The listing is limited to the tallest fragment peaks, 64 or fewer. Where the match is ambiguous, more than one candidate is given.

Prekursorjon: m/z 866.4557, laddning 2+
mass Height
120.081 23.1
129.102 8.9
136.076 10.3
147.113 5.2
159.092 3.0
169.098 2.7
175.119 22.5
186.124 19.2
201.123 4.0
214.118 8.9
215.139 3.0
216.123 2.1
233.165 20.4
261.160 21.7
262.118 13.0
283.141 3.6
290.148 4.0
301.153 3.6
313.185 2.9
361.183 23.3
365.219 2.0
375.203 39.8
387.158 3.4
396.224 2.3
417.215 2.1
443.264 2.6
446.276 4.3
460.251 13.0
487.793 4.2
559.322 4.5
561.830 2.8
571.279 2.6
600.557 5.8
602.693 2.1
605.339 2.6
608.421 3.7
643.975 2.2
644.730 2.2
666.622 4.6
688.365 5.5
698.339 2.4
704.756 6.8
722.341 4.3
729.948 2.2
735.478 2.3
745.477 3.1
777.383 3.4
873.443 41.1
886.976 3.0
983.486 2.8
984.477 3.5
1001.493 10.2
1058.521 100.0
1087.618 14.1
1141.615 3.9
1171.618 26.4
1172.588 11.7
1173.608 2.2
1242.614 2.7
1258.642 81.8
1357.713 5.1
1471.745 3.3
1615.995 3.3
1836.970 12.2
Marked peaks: 175.119 y1 | 290.148 y2 | 361.183 y3 | 460.251 y4 | 559.322 y5 | 688.365 y6 | 873.443 y8 | 1001.493 y9 | 1058.521 y10 | 1171.618 y11 | 1258.642 y12 | 1357.713 y13 | 1471.745 y14 | 261.160 b2 | 375.203 b3 | 1173.608 b11 | 983.486 y9-H2O | 984.477 y9-NH3 | 233.165 a2 | 186.124 int. NV-CO | 201.123 int. SL | 214.118 int. NV | 262.118 int. FN | 283.141 int. NVS-H2O | 301.153 int. NVS | 120.081 imm F
Rank 1: LFNVSLGQGQEVVADR (confidence 0.99)
Intensity explained: 76% | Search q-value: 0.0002 | Protein: Dynein heavy chain, putative (Tb11.02.0760, Q386I6) | Position in protein: 4012-4027 | Species: Trypanosoma brucei | Measured neutral mass: 1730.897 Da | Stretches of unproven order: L1-F2, G9-Q10

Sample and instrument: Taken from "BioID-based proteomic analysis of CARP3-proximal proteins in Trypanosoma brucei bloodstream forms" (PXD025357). This sample is of Trypanosoma brucei origin. The sample: material: cells; time: bloodstream form. The protein sample was treated with trypsin for digestion. The data come from Q Exactive. Charge deconvolution was applied to those fragments whose charge was readable.